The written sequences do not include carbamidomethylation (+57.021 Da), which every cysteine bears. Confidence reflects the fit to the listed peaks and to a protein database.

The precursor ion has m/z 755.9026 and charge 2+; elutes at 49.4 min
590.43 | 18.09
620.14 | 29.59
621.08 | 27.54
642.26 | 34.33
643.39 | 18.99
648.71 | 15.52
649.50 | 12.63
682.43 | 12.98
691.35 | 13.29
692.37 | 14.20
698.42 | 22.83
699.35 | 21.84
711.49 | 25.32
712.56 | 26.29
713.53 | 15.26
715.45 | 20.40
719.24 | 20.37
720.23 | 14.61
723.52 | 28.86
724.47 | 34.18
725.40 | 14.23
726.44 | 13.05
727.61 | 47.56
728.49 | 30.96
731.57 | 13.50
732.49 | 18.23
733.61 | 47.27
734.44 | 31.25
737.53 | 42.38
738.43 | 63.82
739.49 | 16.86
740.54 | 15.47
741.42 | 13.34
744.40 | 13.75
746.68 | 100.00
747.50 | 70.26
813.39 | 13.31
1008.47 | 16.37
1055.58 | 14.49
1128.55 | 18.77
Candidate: unassigned

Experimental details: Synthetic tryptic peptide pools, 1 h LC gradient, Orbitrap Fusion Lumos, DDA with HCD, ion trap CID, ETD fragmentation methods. Fragmentation type: CID. Fragment m/z values are accurate only to about 0.5. The sample consists of synthetic peptides.